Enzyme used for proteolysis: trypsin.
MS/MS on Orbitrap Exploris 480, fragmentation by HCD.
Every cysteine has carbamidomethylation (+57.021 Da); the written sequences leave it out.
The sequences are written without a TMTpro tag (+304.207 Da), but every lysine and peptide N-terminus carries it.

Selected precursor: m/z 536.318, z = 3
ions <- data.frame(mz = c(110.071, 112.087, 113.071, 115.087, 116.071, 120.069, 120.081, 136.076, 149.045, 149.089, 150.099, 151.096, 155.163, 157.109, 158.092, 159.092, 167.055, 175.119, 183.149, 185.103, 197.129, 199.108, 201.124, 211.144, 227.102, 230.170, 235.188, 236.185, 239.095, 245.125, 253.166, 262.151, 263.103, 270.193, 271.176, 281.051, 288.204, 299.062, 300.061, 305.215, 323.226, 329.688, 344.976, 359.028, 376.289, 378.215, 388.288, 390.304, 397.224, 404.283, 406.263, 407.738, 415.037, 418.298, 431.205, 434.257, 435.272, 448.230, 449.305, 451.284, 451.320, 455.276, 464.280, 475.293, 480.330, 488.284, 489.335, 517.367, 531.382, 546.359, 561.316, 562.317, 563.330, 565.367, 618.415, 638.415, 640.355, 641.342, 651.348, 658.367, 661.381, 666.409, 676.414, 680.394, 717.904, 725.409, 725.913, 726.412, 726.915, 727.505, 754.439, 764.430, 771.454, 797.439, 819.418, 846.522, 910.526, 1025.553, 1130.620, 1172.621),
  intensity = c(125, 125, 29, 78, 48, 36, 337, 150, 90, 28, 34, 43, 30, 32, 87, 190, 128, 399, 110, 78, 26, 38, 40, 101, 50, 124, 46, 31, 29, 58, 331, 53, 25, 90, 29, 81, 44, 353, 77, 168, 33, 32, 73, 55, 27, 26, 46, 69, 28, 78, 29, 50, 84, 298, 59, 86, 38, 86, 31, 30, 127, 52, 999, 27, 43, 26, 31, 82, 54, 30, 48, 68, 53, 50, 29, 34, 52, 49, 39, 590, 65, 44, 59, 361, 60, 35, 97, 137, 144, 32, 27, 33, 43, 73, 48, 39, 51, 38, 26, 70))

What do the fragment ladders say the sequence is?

Since the precursor at m/z 536.318 has charge 3+, its neutral mass is 1605.932 Da.

The y ions, taken from the C-terminus, build up from water plus a proton (19.018):
y1 175.119: +156.101 = R
y2 262.151: +87.032 = S
y3 448.230: +186.079 = W
y4 561.316: +113.086 = L/I
y5 658.367: +97.051 = P
Mass difference, last y ion to MH+: 948.57 = an open gap

b ladder (N-terminus first), start = proton (1.007):
b1 418.298: +417.291 = L/I with the terminal +304.21
b2 565.367: +147.069 = F
b3 680.394: +115.027 = D

b 680.394 plus y 658.367 differs from the neutral mass plus two protons by 269.19 = maybe L/I + R; order not shown

What the steps support is LFD[269.19 Da]PLWSR; they leave the rest open. L = Leu or Ile.

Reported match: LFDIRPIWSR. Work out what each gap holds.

IR weighs 269.185, for the gap of 269.19.
The peptide's calculated mass is 1605.932 Da.

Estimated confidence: 99%
Fragment matches:
Imm-R-NH3 112.087
Imm-F 120.081
y1-H2O 157.109
y1-NH3 158.092
Imm-W 159.092
y1 175.119
internal PI-CO 183.149
internal PI 211.144
y2-NH3 245.125
y2 262.151
internal FD 263.103
internal IR 270.193
tag ion 305.215
y5^2+ 329.688
a1 390.304
y9^3+ 397.224
y6^2+ 407.738
b1 418.298
y3-NH3 431.205
y3 448.230
y7-H2O^2+ 455.276
y7^2+ 464.280
b5^2+ 475.293
internal IRPI 480.330
y4 561.316
b2 565.367
y5-H2O 640.355
y5-NH3 641.342
y5 658.367
b3 680.394
y6-NH3 797.439
y7-NH3 910.526
y8-NH3 1025.553
y9-NH3 1172.621
Another precursor seems to contribute: EQEAGLLQFLR (3+, m/z 536.64): y2 288.204, y3 435.272, b2 562.317, y4 563.330, y5 676.414, b5 819.418, y7 846.522